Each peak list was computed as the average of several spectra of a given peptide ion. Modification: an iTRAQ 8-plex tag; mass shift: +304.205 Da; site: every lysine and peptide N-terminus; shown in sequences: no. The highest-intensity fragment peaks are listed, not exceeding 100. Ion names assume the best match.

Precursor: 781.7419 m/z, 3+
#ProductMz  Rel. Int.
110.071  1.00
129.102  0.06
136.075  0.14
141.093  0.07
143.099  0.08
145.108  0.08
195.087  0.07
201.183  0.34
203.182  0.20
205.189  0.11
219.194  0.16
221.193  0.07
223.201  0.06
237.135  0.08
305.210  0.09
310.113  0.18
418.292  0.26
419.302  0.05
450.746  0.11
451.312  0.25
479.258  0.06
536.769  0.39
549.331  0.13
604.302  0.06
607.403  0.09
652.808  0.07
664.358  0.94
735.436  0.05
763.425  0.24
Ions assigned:
451.312 → y1
607.403 → y3
418.292 → b1
549.331 → b2
664.358 → b3
763.425 → b4
450.746 → b5^2
479.258 → b6^2
536.769 → b7^2
652.808 → b9-18^2
735.436 → a4
195.087 → internal HG
237.135 → internal VH
310.113 → internal HGD
110.071 → Imm-H
136.075 → Imm-Y
305.210 → intact tag
419.302 → b1 isotope
ID: LMDVHGDYSAEDVGVK
ID confidence: confident, 99%
Also possible: none in contention
Formula: C88[13C]14H163N25[15N]2O33S | Source protein: Small ribosomal subunit protein eS1z (RPS3AA, Q9CAV0) | Organism: Arabidopsis thaliana | Order not shown by the fragments: Y8-V13, G14-V15

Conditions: Species: Arabidopsis thaliana. Fragmentation was done with HCD.